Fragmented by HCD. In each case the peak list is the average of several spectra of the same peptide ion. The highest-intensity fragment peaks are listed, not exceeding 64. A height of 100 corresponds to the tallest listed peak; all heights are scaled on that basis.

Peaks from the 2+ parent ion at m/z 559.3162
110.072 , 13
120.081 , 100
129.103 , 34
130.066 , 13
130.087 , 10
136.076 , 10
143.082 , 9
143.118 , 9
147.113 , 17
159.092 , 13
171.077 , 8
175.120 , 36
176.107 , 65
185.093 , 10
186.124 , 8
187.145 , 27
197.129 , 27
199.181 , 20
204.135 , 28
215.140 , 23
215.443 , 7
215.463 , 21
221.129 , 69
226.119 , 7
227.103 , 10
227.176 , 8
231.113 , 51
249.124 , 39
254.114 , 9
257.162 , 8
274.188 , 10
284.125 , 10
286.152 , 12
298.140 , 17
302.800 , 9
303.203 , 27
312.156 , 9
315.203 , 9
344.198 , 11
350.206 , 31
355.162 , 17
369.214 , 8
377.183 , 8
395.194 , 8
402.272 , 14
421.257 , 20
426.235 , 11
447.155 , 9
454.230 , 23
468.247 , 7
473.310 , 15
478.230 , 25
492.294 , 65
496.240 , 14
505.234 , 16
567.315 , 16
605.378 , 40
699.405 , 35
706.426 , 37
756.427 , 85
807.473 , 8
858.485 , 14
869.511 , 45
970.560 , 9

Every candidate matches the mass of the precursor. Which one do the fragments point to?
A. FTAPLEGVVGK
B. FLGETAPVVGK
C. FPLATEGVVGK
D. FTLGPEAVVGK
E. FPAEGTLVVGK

Candidate D. The b and y ion matches total 7 for A, 5 for B, 5 for C, 11 for D and 5 for E.

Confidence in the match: 99%
Annotation:
120.081,imm F
129.103,y1-H2O
130.087,y1-NH3
147.113,y1
186.124,y2-H2O
187.145,internal TL-CO
197.129,internal TL-H2O
204.135,y2
215.140,internal TL
221.129,a2
227.103,internal PE
231.113,b2-H2O
249.124,b2
284.125,internal GPE
298.140,internal PEA
303.203,y3
344.198,b3-H2O
350.206,y7++
355.162,internal GPEA
369.214,internal TLGP
402.272,y4
473.310,y5
699.405,y7
756.427,y8
869.511,y9
970.560,y10